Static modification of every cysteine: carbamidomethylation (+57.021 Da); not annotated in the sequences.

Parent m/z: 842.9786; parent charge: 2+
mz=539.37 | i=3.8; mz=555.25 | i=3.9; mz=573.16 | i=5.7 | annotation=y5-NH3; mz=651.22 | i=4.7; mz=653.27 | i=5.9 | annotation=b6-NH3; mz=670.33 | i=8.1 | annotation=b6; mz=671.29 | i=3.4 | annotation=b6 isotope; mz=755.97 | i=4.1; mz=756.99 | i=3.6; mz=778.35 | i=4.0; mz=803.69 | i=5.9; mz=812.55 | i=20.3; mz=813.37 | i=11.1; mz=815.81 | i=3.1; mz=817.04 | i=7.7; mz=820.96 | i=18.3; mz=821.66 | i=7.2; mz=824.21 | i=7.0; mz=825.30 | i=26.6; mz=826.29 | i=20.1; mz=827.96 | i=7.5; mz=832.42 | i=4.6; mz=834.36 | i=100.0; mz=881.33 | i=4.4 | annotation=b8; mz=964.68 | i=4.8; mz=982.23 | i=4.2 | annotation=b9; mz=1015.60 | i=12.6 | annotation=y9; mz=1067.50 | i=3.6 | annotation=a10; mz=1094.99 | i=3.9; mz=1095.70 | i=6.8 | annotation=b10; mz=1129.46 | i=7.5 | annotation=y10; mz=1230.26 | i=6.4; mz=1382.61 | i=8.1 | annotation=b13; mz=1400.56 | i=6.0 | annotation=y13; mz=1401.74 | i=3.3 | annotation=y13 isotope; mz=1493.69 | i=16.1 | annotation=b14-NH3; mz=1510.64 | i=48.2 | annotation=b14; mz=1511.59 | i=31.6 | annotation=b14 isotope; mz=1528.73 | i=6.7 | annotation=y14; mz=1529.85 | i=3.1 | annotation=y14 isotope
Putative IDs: {"RQAVTNPNTISSIKR": "99%"}
PTMs: none | Calculated mass: 1683.9380 Da | Cleavages seen: 9 of 14 | Organism: Trichococcus patagoniensis | Measured neutral mass: 1683.943 Da | Order not fixed by the main ion series: A3-T5, P7-N8, S11-I13

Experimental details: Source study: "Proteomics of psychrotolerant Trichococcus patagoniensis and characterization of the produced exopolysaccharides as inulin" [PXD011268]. Species of origin: Trichococcus patagoniensis. Recorded for this sample: strain: DSM 18806T; material: cells; treatment: growth at 30 °C; extract: French press lysate, in-gel tryptic digest; fraction: gel slice a. The protease used was trypsin. Spectra were acquired by CID fragmentation; the instrument was LTQ Orbitrap. The fragment scans are low resolution (about ±0.5 m/z).